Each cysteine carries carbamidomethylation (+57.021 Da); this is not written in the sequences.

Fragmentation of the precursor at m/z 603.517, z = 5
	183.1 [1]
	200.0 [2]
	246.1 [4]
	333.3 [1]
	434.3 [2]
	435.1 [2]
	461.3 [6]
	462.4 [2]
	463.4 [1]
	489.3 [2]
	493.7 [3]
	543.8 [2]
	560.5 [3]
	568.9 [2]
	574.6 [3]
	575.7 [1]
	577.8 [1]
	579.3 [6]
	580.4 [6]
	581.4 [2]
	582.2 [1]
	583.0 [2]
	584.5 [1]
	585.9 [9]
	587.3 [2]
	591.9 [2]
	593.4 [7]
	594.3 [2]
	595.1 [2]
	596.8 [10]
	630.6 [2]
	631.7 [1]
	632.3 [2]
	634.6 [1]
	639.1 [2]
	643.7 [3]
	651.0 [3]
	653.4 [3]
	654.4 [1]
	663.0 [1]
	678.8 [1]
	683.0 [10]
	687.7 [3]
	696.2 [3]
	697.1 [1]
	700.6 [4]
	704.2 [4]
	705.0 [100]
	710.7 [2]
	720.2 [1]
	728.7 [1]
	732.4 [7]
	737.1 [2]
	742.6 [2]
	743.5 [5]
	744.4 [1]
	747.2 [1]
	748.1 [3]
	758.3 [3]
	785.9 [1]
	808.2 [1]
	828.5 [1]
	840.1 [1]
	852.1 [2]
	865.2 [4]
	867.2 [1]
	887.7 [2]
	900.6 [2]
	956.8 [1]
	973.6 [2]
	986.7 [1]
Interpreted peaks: no ion series assigned
Proposed peptides: no confident match
Observed mass: 3012.549 Da

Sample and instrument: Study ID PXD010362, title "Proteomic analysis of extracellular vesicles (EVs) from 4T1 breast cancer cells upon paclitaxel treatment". Derived from Mus musculus. Conditions of this sample: strain: 4T1; material: extracellular vesicles; treatment: paclitaxel; time: 72 h; medium: EV-depleted medium with 5% FBS. MS instrument: LTQ Orbitrap Elite. Low-resolution MS/MS; allow 0.5 m/z on fragment masses.